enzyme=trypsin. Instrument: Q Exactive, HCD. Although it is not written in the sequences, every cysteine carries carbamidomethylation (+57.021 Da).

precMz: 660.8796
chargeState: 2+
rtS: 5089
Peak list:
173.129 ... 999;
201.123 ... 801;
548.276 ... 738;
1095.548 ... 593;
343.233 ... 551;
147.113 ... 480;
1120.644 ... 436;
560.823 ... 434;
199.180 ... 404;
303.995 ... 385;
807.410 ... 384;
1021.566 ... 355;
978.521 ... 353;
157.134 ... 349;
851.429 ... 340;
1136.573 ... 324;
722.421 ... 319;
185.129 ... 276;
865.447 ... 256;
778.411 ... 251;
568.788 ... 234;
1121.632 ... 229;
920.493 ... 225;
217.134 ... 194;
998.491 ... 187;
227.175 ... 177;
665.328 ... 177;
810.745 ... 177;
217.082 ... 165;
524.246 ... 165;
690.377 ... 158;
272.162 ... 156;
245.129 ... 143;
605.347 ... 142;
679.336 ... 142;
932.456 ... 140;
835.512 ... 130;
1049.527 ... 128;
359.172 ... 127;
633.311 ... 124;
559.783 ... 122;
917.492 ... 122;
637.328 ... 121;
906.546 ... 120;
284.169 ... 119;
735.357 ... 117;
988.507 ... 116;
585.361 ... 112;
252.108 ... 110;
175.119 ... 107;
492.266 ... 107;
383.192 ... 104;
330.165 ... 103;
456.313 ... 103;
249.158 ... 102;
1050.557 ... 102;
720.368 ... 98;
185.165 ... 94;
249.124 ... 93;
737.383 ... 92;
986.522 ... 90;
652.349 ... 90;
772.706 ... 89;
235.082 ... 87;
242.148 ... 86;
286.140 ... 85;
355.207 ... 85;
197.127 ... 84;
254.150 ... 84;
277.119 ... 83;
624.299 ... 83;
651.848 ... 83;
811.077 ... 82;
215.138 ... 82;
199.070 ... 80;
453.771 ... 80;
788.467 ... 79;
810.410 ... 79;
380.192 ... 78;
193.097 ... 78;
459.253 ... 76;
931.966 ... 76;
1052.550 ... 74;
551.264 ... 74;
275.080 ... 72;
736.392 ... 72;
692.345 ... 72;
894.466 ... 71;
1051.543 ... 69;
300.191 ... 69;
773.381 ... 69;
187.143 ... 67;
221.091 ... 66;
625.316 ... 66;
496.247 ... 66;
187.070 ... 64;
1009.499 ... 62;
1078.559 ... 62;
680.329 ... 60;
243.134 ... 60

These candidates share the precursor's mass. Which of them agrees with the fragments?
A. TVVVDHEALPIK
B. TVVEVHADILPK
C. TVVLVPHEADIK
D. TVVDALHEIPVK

Option D: TVVDALHEIPVK.

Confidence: 0.99
Matched peaks:
m/z 173.13: a2
m/z 201.12: b2
m/z 343.23: y3
m/z 147.11: y1
m/z 1120.64: y10
m/z 560.82: y10++
m/z 1021.57: y9
m/z 978.52: b9
m/z 722.42: y6
m/z 865.45: b8
m/z 835.51: y7
m/z 906.55: y8
m/z 585.36: y5
m/z 456.31: y4
m/z 286.14: int. VDA
m/z 453.77: y8++
m/z 380.19: int. LHE
m/z 736.39: b7
m/z 300.19: b3